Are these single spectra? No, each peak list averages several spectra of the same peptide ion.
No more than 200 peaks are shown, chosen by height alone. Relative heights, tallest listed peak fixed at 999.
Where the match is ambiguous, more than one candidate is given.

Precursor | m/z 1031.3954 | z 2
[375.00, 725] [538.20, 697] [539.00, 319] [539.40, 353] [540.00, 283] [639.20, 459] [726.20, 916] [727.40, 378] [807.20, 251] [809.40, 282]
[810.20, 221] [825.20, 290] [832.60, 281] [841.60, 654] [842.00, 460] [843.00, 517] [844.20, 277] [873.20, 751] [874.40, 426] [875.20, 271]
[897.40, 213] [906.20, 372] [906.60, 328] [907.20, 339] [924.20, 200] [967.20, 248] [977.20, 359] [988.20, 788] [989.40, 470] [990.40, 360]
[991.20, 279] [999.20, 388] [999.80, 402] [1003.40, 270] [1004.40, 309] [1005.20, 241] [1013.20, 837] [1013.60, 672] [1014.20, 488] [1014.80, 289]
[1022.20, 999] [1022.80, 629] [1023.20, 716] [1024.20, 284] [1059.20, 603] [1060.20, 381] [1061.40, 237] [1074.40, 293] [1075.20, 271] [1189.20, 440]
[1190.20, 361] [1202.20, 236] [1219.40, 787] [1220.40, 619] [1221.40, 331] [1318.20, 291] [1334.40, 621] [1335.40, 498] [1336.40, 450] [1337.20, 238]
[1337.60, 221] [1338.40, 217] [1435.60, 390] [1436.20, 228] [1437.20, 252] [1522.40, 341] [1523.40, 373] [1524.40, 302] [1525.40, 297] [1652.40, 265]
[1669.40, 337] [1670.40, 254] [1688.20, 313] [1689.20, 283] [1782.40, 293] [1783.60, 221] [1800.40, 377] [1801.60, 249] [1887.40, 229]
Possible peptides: {"SYEC[+57.0215]STDC[+57.0215]ADM[+15.9949]STYLSR": "99%"}
Molecular formula: C81H124N22O35S3
Calculated monoisotopic mass: 2060.7762 Da
Matched intensity: 50%
Backbone bonds with an ion: 15 of 16
Labelled peaks: 375.00 -> y_3; 538.20 -> y_4; 639.20 -> y_5; 726.20 -> y_6; 873.20 -> y_7; 988.20 -> y_8; 1059.20 -> y_9; 1219.40 -> y_10; 1334.40 -> y_11; 1435.60 -> y_12; 1522.40 -> y_13; 841.60 -> y_14^2; 906.20 -> y_15^2; 843.00 -> b_7; 1074.40 -> b_9; 1189.20 -> b_10; 1800.40 -> b_15; 1887.40 -> b_16; 1202.20 -> y_10-NH3; 897.40 -> y_15-H2O^2; 825.20 -> b_7-H2O; 1318.20 -> b_11-H2O; 1669.40 -> b_14-H2O; 1782.40 -> b_15-H2O; 1022.20 -> parent-H2O^2; 1060.20 -> y_9 isotope; 1190.20 -> b_10 isotope; 1220.40 -> y_10 isotope; 1335.40 -> y_11 isotope; 1523.40 -> y_13 isotope; 1670.40 -> b_14-H2O isotope; 1783.60 -> b_15-H2O isotope; 1801.60 -> b_15 isotope

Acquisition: The origin of the sample is Danio rerio. MS2 fragmentation method: CID. Expect fragment mass errors of up to 0.5 m/z.